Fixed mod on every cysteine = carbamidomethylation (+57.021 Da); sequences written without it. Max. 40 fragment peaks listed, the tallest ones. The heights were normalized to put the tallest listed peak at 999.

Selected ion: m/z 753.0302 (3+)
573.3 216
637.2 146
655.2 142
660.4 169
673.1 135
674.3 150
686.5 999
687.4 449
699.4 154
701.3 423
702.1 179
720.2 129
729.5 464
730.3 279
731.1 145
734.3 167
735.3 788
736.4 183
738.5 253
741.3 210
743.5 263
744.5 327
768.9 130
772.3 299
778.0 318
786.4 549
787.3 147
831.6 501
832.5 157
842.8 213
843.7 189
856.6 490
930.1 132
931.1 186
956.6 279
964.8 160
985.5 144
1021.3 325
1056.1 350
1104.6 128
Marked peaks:
686.5: y6
786.4: b14(2+)
856.6: y8
687.4: y6 13C
701.3: b12(2+)
1056.1: b19(2+)
956.6: b17(2+)
573.3: y5
842.8: b15(2+)
637.2: b11(2+)
985.5: y9
Assignment: DANEVTHEDFNEGIIQVQAK, probability 0.90
Formula: C96H149N27O36 | Matched intensity: 38% | Bond coverage: 6 of 19 | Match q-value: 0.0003 | Protein match: AAA+ ATPase domain-containing protein (KP509_14G077800, A0A8T2TGL0)

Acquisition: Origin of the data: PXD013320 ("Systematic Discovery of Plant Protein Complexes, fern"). Sample organism: Ceratopteris richardii. Conditions of this sample: run type: fraction series; material: frond extract; extract: native extract, size exclusion chromatography. The proteins underwent trypsin digestion. The instrument in this experiment was Orbitrap Fusion. Expect fragment mass errors of up to 0.5 m/z.